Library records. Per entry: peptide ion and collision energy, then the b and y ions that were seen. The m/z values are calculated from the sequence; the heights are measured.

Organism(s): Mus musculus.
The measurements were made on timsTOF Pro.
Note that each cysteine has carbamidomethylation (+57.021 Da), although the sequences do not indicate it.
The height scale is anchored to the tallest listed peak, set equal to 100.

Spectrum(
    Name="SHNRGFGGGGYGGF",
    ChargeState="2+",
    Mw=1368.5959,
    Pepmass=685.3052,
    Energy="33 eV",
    Mz=[339.141, 443.193, 495.242, 500.214, 557.235, 614.257, 671.278, 699.332, 756.354, 813.375, 818.347, 870.397, 927.418, 1090.481],
    abundance=[39, 64, 39, 83, 100, 39, 29, 54, 56, 66, 38, 43, 72, 11],
    label=["b(3)", "y(4)", "b(4)", "y(5)", "y(6)", "y(7)", "y(8)", "b(6)", "b(7)", "b(8)", "y(9)", "b(9)", "b(10)", "b(11)"]
)

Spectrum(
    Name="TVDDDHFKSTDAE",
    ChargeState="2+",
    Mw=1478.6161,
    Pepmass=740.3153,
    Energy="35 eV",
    Mz=[316.150, 522.204, 546.204, 650.299, 683.263, 797.368, 934.427, 958.427, 1049.453],
    abundance=[50, 26, 72, 49, 59, 10, 100, 28, 38],
    label=["b(3)", "y(5)", "b(5)", "y(6)", "b(6)", "y(7)", "y(8)", "b(8)", "y(9)"]
)

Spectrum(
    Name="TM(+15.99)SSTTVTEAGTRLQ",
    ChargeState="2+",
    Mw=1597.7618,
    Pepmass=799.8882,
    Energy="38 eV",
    Mz=[336.122, 416.262, 423.154, 517.309, 524.202, 574.331, 625.250, 645.368, 724.318, 774.410, 825.366, 875.458, 974.527, 1075.574],
    abundance=[100, 81, 72, 21, 32, 40, 48, 63, 40, 58, 41, 53, 16, 77],
    label=["b(3)", "y(3)", "b(4)", "y(4)", "b(5)", "y(5)", "b(6)", "y(6)", "b(7)", "y(7)", "b(8)", "y(8)", "y(9)", "y(10)"]
)

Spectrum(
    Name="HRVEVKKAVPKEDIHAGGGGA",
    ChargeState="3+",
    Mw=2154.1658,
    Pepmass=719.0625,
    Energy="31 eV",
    Mz=[389.178, 439.272, 474.791, 522.278, 524.325, 526.237, 554.773, 572.851, 621.347, 639.321, 639.826, 701.420, 758.933, 815.475, 877.537, 883.390, 884.005, 931.510, 948.574, 1011.485, 1047.642],
    abundance=[26, 38, 38, 37, 100, 32, 34, 51, 34, 51, 34, 21, 39, 8, 43, 39, 36, 39, 26, 38, 7],
    label=["y(6)", "b(7)^2", "b(8)^2", "b(4)", "b(9)^2", "y(7)", "y(12)^2", "b(10)^2", "b(5)", "y(8)", "y(14)^2", "b(12)^2", "b(13)^2", "b(14)^2", "b(7)", "y(10)", "b(15)^2", "y(19)^2", "b(8)", "y(11)", "b(9)"]
)